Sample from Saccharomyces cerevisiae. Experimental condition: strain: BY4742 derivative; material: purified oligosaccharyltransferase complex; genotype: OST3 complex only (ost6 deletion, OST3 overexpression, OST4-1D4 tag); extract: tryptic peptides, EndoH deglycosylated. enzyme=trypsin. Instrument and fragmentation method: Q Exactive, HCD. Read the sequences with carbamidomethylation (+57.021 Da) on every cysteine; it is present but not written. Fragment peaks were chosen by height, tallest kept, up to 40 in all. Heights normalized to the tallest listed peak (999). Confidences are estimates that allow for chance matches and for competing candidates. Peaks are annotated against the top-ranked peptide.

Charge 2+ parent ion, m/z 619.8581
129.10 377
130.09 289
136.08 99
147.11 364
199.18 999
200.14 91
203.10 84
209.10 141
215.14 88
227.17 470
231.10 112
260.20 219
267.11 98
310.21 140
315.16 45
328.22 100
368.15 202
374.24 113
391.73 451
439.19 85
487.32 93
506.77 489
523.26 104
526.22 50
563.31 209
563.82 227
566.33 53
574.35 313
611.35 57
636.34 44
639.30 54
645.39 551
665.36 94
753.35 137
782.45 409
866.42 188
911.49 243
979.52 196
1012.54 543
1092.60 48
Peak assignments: 147.11 is y1 +K; 260.20 is y2 +L; 374.24 is y3 +N; 487.32 is y4 +L; 574.35 is y5 +S; 645.39 is y6 +A; 782.45 is y7 +H; 391.73 is y7(2+); 911.49 is y8 +E; 1012.54 is y9 +T; 506.77 is y9(2+); 563.31 is y10(2+) +L; 227.17 is b2 +IL; 328.22 is b3 +T; 665.36 is b6 +EHA; 979.52 is b9 +SLN; 1092.60 is b10 +L; 129.10 is y1-H2O; 130.09 is y1-NH3; 310.21 is b3-H2O; 199.18 is a2; 203.10 is internal TE-CO; 209.10 is internal HA; 215.14 is internal LT; 231.10 is internal TE; 267.11 is internal EH; 315.16 is internal SLN; 368.15 is internal TEH; 439.19 is internal TEHA; 563.82 is y10(2+) isotope
Top candidate: ILTEHASLNLK
Confidence in the match: very strong
Mods: none; Elemental formula: C55H95N15O17; Calculated monoisotopic mass: 1237.7030 Da; Explained intensity: 90%; Backbone bonds with an ion: 10 of 10; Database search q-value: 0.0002; From protein: Guanine-nucleotide exchange factor YEL1 (YEL1, P34225); Position in protein: 573-583; Stretches of unproven order: none